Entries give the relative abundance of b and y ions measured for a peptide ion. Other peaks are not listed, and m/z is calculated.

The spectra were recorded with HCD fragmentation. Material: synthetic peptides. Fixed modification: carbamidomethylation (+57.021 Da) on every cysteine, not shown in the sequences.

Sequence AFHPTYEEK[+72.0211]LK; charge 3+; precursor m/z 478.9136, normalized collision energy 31
147.113 <100%> [y1]
260.197 <39%> [y2]
277.640 <1%> [b5++]
356.172 <85%> [b3]
359.171 <8%> [b6++]
359.703 <1%> [y5++]
460.313 <52%> [y3]
540.285 <5%> [y8++]
554.272 <59%> [b5]
589.356 <75%> [y4]
717.336 <15%> [b6]
718.398 <64%> [y5]
846.378 <16%> [b7]
881.461 <11%> [y6]
975.421 <5%> [b8]
982.509 <1%> [y7]
1079.562 <17%> [y8]

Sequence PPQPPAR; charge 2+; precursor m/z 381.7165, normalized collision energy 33
175.119 <22%> [y1]
195.113 <5%> [b2]
220.634 <7%> [y4++]
323.171 <5%> [b3]
333.190 <4%> [y6++]
343.209 <13%> [y3]
440.262 <100%> [y4]
568.320 <13%> [y5]
665.373 <38%> [y6]

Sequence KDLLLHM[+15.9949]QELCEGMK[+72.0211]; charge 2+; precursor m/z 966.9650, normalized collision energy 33
110.071 <6%> [immonium H]
219.134 <16%> [y1]
244.129 <100%> [b2]
357.213 <79%> [b3]
470.297 <12%> [b4]
763.871 <12%> [b12++]

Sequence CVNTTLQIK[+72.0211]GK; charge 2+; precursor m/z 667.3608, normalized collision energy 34
147.113 <9%> [y1]
204.134 <40%> [y2]
404.250 <97%> [y3]
517.334 <50%> [y4]
645.393 <34%> [y5]
758.477 <47%> [y6]
859.525 <50%> [y7]
960.572 <40%> [y8]
1074.615 <100%> [y9]
1173.684 <6%> [y10]

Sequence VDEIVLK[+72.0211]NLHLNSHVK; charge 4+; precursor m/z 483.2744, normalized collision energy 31
147.113 <40%> [y1]
215.103 <100%> [b2]
246.181 <21%> [y2]
344.145 <73%> [b3]
417.733 <26%> [y7++]
457.229 <53%> [b4]
458.933 <8%> [y11+++]
474.275 <19%> [y8++]
491.956 <12%> [y12+++]
531.296 <19%> [y9++]
562.305 <2%> [b14+++]
584.315 <21%> [y5]
595.328 <5%> [b15+++]
617.346 <10%> [b10++]
631.354 <59%> [y10++]
687.896 <91%> [y11++]
697.399 <15%> [y6]
737.430 <33%> [y12++]
793.972 <6%> [y13++]
834.458 <43%> [y7]
947.542 <10%> [y8]
1061.585 <14%> [y9]
1261.701 <6%> [y10]
1374.785 <3%> [y11]